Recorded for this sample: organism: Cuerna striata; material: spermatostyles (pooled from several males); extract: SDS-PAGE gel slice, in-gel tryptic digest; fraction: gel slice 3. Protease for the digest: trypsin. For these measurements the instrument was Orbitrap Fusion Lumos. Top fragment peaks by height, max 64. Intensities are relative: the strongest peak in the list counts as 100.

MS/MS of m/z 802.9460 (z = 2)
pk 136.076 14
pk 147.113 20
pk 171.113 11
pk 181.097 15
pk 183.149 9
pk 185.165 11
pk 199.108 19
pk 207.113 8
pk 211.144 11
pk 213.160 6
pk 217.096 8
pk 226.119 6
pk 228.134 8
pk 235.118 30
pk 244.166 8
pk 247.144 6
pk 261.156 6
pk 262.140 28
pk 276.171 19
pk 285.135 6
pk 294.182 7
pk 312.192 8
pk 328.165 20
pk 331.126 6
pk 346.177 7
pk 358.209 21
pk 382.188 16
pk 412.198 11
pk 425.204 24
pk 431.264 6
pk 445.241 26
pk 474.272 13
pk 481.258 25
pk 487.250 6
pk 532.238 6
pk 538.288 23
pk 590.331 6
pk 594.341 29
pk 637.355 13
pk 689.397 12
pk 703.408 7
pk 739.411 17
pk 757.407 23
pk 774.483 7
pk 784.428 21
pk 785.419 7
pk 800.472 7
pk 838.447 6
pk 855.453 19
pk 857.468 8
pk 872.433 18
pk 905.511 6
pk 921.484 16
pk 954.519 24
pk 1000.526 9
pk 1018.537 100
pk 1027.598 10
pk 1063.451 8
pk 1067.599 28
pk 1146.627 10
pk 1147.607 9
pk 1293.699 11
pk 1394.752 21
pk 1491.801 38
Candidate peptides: {"IPTFKPHFVLYDK": "99%"}
Precursor mass error: +0.7 ppm
Bonds covered: 12 of 12
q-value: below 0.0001
Protein: DM10 domain-containing protein (g.18644, A0A1B6FPJ2)
Residues: 77-89
Fragment ions: 147.113 is y1, 262.140 is y2, 425.204 is y3, 538.288 is y4, 637.355 is y5, 784.428 is y6, 921.484 is y7, 1018.537 is y8, 1146.627 is y9, 1293.699 is y10, 1394.752 is y11, 1491.801 is y12, 211.144 is b2, 312.192 is b3, 1067.599 is b9, 1000.526 is y8-H2O, 294.182 is b3-H2O, 183.149 is a2, 171.113 is int(PT-CO), 181.097 is int(PT-H2O), 185.165 is int(VL-CO), 199.108 is int(PT), 213.160 is int(VL), 235.118 is int(PH), 247.144 is int(FV), 276.171 is int(FK), 285.135 is int(HF), 328.165 is int(PTF-H2O), 346.177 is int(PTF), 382.188 is int(PHF), 474.272 is int(PTFK), 481.258 is int(PHFV), 594.341 is int(PHFVL), 757.407 is int(PHFVLY), 136.076 is imm Y